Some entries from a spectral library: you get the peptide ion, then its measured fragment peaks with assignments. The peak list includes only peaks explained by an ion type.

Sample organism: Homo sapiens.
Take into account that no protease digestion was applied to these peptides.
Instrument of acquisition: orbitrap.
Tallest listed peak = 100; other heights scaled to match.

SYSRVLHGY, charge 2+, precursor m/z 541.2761
86.097, 23 = Imm-L/I
110.072, 100 = Imm-H
112.087, 4 = Imm-R-NH3
136.076, 53 = Imm-Y
182.082, 30 = y1
195.089, 7 = internal HG
223.108, 31 = a2
239.102, 13 = y2
251.103, 3 = b2
376.162, 17 = y3
494.234, 8 = b4
593.302, 13 = b5
678.396, 24 = a6
706.390, 72 = b6
814.412, 3 = y7-NH3
815.449, 39 = a7
831.450, 18 = y7
843.453, 27 = b7
872.473, 5 = a8
900.465, 9 = b8
1081.541, 38 = prec
Estimated confidence: firm, 99%

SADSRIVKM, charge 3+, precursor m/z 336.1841
72.082, 37 = Imm-V
84.082, 55 = Imm-K-NH3
86.097, 47 = Imm-L/I
88.040, 6 = Imm-D
104.054, 34 = Imm-M
112.087, 3 = Imm-R-NH3
131.082, 100 = a2
141.066, 4 = b2-H2O
150.058, 36 = y1
159.077, 23 = b2
261.128, 4 = y2-NH3
278.154, 11 = y2
357.225, 5 = internal SRI
359.168, 10 = internal DSR
367.224, 4 = y6²⁺
424.739, 4 = y7²⁺
456.294, 17 = internal SRIV
472.252, 17 = internal DSRI
1006.534, 39 = prec
Estimated confidence: firm, 99%

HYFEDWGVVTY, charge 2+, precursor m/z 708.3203
102.056, 2 = Imm-E
110.072, 41 = Imm-H
120.081, 47 = Imm-F
136.076, 73 = Imm-Y
159.092, 7 = Imm-W
173.129, 19 = internal VT-CO
182.081, 77 = y1
183.114, 3 = internal VT-H2O
201.124, 46 = internal VT
265.118, 12 = y2-H2O
273.136, 16 = a2
283.129, 97 = y2
300.192, 3 = internal VVT
301.131, 28 = b2
364.190, 4 = y3-H2O
392.148, 3 = internal FED
430.188, 11 = b3-H2O
577.241, 10 = b4
674.260, 4 = b5-H2O
692.267, 20 = b5
850.349, 6 = a6
860.338, 4 = b6-H2O
878.348, 7 = b6
917.357, 5 = b7-H2O
935.368, 100 = b7
1006.439, 33 = a8
1034.434, 90 = b8
1133.512, 16 = b9
Estimated confidence: firm, 99%

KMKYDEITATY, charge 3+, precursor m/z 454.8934
102.056, 4 = Imm-E
104.053, 19 = Imm-M
136.076, 100 = Imm-Y
182.081, 79 = y1
260.142, 3 = b2
265.117, 5 = y2-H2O
283.129, 10 = y2
336.157, 2 = y3-H2O
408.140, 2 = internal YDE
533.284, 2 = b4-H2O
568.299, 2 = y5
666.328, 2 = b5
795.365, 9 = b6
908.449, 7 = b7
1362.654, 28 = prec
Estimated confidence: firm, 99%

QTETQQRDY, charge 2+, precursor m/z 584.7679
84.045, 40 = Imm-E-H2O
101.072, 28 = a1
102.056, 47 = Imm-E
112.087, 5 = Imm-R-NH3
136.076, 36 = Imm-Y
182.082, 20 = y1
202.120, 12 = a2
212.103, 31 = b2-H2O
213.087, 37 = b2-NH3
230.114, 22 = b2
297.111, 6 = y2
341.147, 13 = b3-H2O
342.130, 6 = b3-NH3
443.180, 12 = b4-NH3
453.210, 38 = y3
485.720, 5 = b8-NH3²⁺
494.226, 6 = b8²⁺
563.254, 4 = y4-H2O
564.244, 17 = y4-NH3
581.270, 67 = y4
692.305, 27 = y5-NH3
709.328, 52 = y5
793.347, 6 = y6-NH3
810.376, 100 = y6
922.390, 5 = y7-NH3
939.420, 56 = y7
1040.461, 23 = y8
Estimated confidence: firm, 99%

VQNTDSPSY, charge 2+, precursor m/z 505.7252
70.063, 100 = Imm-P
72.082, 61 = Imm-V
74.061, 11 = Imm-T
84.046, 10 = Imm-Q-NH3
87.056, 7 = Imm-N
88.040, 6 = Imm-D
101.071, 7 = Imm-Q
136.076, 99 = Imm-Y
157.097, 13 = internal SP-CO
167.082, 4 = internal SP-H2O
182.082, 86 = y1
185.092, 24 = internal SP
211.108, 12 = b2-NH3
216.098, 13 = internal NT
217.082, 7 = internal TD
228.135, 31 = b2
251.103, 6 = y2-H2O
269.113, 23 = y2
342.178, 5 = b3
348.155, 13 = y3-H2O
366.167, 35 = y3
418.157, 9 = internal NTDS
443.227, 4 = b4
453.200, 3 = y4
558.248, 5 = b5
627.276, 12 = b6-H2O
628.261, 10 = b6-NH3
645.283, 9 = b6
Estimated confidence: firm, 99%